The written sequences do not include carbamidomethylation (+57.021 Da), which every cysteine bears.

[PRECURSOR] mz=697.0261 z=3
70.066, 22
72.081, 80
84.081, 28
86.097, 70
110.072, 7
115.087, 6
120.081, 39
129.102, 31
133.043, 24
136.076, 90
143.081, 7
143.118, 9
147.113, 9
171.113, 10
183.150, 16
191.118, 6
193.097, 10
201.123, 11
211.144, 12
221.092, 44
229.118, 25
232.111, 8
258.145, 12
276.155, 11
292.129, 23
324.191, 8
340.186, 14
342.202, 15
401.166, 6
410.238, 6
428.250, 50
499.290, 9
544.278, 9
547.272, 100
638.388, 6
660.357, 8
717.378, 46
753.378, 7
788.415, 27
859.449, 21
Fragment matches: 147.11: y(1)+, 276.16: y(2)+, 547.27: y(5)+, 660.36: y(6)+, 717.38: y(7)+, 788.42: y(8)+, 859.45: y(9)+, 258.15: b(2)+, 428.25: b(4)+, 638.39: b(6)+, 129.10: y(1)-H2O+, 410.24: b(4)-H2O+, 115.09: internal AA-CO, 143.08: internal AA, 143.12: internal GL-CO, 171.11: internal GL, 183.15: internal LP-CO, 211.14: internal LP, 340.19: internal PIE, 401.17: internal PSSE, 544.28: internal PIEGF, 70.07: Imm-P, 72.08: Imm-V, 84.08: Imm-K-NH3, 86.10: Imm-L/I, 120.08: Imm-F, 133.04: Imm-C(cam)
Assignment: KEGLPIEGFCVAAGIPSSEK 99%
Formula: C92H149N23O30S
Precursor mass error: +0.2 ppm
Intensity explained: 72%
Backbone bonds with an ion: 10 of 19
Organism: Cryptococcus neoformans
Neutral mass: 2088.056 Da
Stretches of unproven order: K1-E2, G3-L4, P5-I6, E7-V11, P16-S18

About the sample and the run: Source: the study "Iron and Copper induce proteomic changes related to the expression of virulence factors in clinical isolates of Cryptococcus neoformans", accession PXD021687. Species sampled: Cryptococcus neoformans VNI. The sample: strain: clinical isolate 2807 (VNI); material: cytoplasmic protein extract of yeast cells; medium: minimal medium. The sample was digested using trypsin. MS/MS acquired on Q Exactive HF.